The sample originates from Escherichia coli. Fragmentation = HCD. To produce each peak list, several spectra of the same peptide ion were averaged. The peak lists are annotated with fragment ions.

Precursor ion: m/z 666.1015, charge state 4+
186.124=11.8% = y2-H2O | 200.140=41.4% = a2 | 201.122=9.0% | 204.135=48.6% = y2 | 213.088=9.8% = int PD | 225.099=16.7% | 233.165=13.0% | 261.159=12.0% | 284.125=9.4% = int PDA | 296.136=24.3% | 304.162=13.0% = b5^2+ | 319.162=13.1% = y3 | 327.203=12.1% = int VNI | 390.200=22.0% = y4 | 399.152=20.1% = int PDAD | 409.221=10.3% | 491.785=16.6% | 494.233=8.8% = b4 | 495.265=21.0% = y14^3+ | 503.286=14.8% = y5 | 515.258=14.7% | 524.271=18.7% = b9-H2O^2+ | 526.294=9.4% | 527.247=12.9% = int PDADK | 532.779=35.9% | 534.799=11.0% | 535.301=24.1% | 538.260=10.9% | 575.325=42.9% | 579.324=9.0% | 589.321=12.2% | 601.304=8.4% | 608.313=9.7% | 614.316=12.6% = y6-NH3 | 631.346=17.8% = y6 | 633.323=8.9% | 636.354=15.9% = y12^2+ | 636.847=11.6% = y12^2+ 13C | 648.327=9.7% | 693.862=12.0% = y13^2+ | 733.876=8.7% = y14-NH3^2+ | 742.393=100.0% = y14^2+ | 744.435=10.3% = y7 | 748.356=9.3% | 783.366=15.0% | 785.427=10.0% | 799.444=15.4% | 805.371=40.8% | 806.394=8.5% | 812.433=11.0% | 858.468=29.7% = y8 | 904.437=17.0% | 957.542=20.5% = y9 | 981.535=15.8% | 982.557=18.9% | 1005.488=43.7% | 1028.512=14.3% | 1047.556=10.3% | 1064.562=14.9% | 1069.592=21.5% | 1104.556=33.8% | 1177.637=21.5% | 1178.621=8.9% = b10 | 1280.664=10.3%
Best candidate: VQEHLNK(cm)TGIPDADKVNIQIADGK 99%
Modifications: carboxymethylation on K7 | Chemical formula: C114H189N33O40 | Calculated mass: 2660.3770 Da | Share of listed intensity explained: 45% | Bonds covered: 13 of 23 | Organism: Escherichia coli